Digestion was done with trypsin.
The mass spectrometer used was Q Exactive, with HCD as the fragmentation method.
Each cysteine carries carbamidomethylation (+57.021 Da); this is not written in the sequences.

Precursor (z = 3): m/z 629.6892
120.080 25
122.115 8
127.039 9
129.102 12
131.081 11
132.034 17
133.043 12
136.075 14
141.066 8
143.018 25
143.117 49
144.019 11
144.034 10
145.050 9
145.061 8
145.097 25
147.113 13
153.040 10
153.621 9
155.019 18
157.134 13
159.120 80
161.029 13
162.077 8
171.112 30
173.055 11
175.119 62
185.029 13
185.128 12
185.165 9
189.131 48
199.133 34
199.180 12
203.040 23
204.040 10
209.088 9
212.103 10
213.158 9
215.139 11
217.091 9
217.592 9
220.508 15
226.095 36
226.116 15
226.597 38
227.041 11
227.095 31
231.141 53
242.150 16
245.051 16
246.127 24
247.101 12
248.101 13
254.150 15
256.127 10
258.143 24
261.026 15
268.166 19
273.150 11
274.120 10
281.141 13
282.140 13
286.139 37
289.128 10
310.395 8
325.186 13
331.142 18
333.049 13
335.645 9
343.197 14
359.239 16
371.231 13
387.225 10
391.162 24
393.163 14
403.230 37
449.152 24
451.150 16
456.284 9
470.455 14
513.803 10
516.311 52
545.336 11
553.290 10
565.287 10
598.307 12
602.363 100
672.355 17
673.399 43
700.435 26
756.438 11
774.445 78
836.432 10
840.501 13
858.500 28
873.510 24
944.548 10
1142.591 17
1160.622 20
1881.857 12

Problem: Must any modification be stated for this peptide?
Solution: Yes. Modification list: deamidation on N1.

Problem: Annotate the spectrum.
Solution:
y1 +R 175.119
y3 +AL 359.239
y5 +SV 545.336
y6 +G 602.363
y7 +A 673.399
y8 +T 774.445
y9 +V 873.510
y10 +A 944.548
b2 +N(+0.98)G 173.055
b3 +L 286.139
b7 672.355
y8-H2O 756.438
a2 145.061
a3 258.143
internal ALG 242.150
internal TALG 343.197
internal SVAL 371.231
internal ITTA 387.225

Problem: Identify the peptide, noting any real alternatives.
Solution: N(+0.98)GLITTALGTAVTAGSVALR
Reliability: 98%

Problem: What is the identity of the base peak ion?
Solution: The ion observed at m/z 602.363 is y6. It represents the last 6 residues (GSVALR), charge 1+.

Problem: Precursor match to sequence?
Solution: Calculated m/z 629.6897 implies an error of -0.8 ppm.